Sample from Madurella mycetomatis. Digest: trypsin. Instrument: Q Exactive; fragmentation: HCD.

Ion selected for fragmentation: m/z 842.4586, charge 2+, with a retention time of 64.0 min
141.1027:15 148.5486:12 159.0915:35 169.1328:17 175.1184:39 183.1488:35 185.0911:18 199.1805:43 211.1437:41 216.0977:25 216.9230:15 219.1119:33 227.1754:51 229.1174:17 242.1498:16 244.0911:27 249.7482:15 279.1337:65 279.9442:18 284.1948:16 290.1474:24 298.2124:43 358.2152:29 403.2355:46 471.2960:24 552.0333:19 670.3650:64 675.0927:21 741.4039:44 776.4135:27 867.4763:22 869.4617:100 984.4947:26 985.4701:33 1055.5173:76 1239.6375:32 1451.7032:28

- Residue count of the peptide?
  Residues: 17.

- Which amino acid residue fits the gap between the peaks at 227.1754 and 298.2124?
  gap=71.0370; residue=alanine (A); residue mass=71.0371

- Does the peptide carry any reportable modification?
  No modifications to list.

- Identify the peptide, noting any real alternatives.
  LLAFAIADGAAPNNIGR
ID confidence: 99%
Could also be: none

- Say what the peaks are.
  175.1184 (y1), 670.3650 (y6), 741.4039 (y7), 869.4617 (y9), 984.4947 (y10), 1055.5173 (y11), 1239.6375 (y13), 227.1754 (b2), 298.2124 (b3), 199.1805 (a2), 219.1119 (internal AF), 244.0911 (internal ADG), 290.1474 (internal AFA), 403.2355 (internal LAFA)

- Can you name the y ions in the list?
  y1, y6, y7, y9, y10, y11 and y13.